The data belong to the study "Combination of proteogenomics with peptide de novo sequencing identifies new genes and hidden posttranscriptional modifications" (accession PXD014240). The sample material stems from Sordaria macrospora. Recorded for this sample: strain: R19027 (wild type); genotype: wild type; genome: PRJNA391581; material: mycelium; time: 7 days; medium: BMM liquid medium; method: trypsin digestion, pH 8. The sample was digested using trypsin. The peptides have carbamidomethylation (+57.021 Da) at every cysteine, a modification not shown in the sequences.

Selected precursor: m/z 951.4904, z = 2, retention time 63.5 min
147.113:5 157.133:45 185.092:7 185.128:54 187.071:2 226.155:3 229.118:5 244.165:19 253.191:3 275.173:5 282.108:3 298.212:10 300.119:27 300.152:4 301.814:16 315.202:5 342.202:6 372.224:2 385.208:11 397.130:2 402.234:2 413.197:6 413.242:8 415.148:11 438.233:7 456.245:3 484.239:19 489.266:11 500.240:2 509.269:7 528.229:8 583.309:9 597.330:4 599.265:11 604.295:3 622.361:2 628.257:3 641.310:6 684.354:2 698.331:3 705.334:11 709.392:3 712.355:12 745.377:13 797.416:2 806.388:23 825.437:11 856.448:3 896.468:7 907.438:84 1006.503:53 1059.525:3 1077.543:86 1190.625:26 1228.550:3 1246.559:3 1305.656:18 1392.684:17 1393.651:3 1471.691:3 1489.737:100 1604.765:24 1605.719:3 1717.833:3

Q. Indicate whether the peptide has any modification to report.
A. No, none.

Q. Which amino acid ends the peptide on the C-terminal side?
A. Residue: lysine (K).

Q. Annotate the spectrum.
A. 1489.737: y15, 1077.543: y11, 907.438: y9, 185.128: b2, 1006.503: y10, 157.133: a2, 300.119: internal-DPS, 1190.625: y12, 1604.765: y16, 806.388: y8, 484.239: internal-PSDIA, 244.165: y2, 1305.656: y13, 1392.684: y14, 745.377: y15 2+, 712.355: b7, 415.148: internal-DPSD, 489.266: y5, 825.437: b8, 385.208: y4-NH3, 705.334: y7, 298.212: b3, 583.309: internal-PSDIAV, 413.242: b4, 185.092: internal-PS, 896.468: b9, 342.202: internal-LLD, 147.113: y1, 229.118: internal-LD, 315.202: y3, 597.330: b6, 282.108: internal-DPS-H2O, 604.295: y6, 1717.833: y17, 226.155: y2-H2O, 1059.525: y11-H2O, 402.234: y4, 684.354: a7

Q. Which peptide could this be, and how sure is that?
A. ALLDPSDIAVTTTDSSAPK (secure)

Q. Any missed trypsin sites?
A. There are none.